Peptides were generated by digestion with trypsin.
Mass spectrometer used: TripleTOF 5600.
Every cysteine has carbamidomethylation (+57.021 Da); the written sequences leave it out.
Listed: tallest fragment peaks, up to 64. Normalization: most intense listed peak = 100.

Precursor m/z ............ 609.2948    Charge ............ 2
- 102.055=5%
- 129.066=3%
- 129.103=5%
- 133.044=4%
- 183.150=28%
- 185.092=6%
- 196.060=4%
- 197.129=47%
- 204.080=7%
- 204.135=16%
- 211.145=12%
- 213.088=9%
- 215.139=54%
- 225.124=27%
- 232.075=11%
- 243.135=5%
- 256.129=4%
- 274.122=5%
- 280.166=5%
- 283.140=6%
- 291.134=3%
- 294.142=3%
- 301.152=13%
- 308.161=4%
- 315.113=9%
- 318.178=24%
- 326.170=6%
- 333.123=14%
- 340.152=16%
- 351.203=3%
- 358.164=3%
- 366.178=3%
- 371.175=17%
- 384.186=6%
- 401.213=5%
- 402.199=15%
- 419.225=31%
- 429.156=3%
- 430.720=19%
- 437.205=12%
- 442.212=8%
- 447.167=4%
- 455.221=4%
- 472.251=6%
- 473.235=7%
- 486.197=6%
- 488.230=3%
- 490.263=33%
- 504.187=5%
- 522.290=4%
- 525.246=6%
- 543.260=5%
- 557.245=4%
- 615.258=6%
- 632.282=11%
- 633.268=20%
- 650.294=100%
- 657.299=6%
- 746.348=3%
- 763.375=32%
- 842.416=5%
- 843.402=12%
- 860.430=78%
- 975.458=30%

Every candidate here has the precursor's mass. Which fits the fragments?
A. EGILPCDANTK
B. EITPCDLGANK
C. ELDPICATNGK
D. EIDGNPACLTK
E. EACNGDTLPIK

C, i.e. ELDPICATNGK.

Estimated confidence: secure, 99%
Fragment matches:
| m/z | ion |
|---|---|
| 204.135 | y2 |
| 318.178 | y3 |
| 419.225 | y4 |
| 490.263 | y5 |
| 650.294 | y6 |
| 763.375 | y7 |
| 860.430 | y8 |
| 430.720 | y8 2+ |
| 975.458 | y9 |
| 488.230 | y9 2+ |
| 243.135 | b2 |
| 358.164 | b3 |
| 455.221 | b4 |
| 129.103 | y1-H2O |
| 301.152 | y3-NH3 |
| 401.213 | y4-H2O |
| 402.199 | y4-NH3 |
| 472.251 | y5-H2O |
| 473.235 | y5-NH3 |
| 632.282 | y6-H2O |
| 633.268 | y6-NH3 |
| 746.348 | y7-NH3 |
| 842.416 | y8-H2O |
| 843.402 | y8-NH3 |
| 225.124 | b2-H2O |
| 340.152 | b3-H2O |
| 437.205 | b4-H2O |
| 102.055 | a1 |
| 215.139 | a2 |
| 183.150 | internal PI-CO |
| 185.092 | internal DP-CO |
| 204.080 | internal CA-CO |
| 211.145 | internal PI |
| 213.088 | internal DP |
| 232.075 | internal CA |
| 274.122 | internal IC |
| 315.113 | internal CAT-H2O |
| 326.170 | internal LDP |
| 333.123 | internal CAT |
| 371.175 | internal PIC |
| 442.212 | internal PICA |
| 447.167 | internal CATN |
| 543.260 | internal PICAT |
| 133.044 | imm(C(cam)) |